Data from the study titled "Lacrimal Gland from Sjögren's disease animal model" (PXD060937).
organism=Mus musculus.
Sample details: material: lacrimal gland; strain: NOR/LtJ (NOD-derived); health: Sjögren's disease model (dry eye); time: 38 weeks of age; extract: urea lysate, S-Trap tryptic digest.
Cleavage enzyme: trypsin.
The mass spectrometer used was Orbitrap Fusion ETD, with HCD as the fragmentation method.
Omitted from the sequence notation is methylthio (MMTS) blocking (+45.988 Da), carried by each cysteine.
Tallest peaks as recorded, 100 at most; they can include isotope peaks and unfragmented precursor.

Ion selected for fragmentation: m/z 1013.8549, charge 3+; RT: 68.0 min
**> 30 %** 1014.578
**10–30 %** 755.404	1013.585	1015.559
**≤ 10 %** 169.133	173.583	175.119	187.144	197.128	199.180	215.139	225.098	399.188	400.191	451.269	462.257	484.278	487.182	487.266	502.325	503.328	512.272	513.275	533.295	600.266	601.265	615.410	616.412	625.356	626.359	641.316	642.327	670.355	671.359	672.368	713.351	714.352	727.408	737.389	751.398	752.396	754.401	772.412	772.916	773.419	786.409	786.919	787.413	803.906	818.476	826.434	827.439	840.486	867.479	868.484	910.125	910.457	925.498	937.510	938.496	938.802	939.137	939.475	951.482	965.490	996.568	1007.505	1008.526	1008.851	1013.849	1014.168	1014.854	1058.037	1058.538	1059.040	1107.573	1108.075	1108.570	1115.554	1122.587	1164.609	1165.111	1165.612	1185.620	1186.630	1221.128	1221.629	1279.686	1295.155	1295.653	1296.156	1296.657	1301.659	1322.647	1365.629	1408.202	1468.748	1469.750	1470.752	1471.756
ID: LLSHCLLVTLASHHPADFTPAVHASLDK
Estimated confidence: confident
Mods: only the fixed ones
Matched intensity: 23%
Backbone bonds with an ion: 12 of 27
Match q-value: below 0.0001
Observed mass: 3038.543 Da
Stretches of unproven order: L1-H4, L10-H14, P15-D17, F18-T19, P20-V22, S25-K28
Interpreted peaks:
a2+ 199.180
b4+ 451.269
y4+ 462.257
internal LSHC 487.182
y5+ 533.295
b5+ 600.266
b5+ M+1 601.265
y12-NH3++ 642.327
y6+ 670.355
y6+ M+1 671.359
y6+ M+2 672.368
b6+ 713.351
b6+ M+1 714.352
y7-NH3+ 752.396
b14++ 786.409
b7+ 826.434
b7+ M+1 827.439
b8+ 925.498
y9+ 937.510
y19++ 1007.505
y20++ 1058.037
y20++ M+1 1058.538
y20++ M+2 1059.040
y21++ 1107.573
y21++ M+1 1108.075
y21++ M+2 1108.570
y11+ 1185.620
y11+ M+1 1186.630
b12-H2O+ 1279.686
y24++ 1295.155
y24++ M+1 1295.653
y24++ M+2 1296.156
y24++ M+3 1296.657
y14+ 1468.748
y14+ M+1 1469.750
y14+ M+2 1470.752
y14+ M+3 1471.756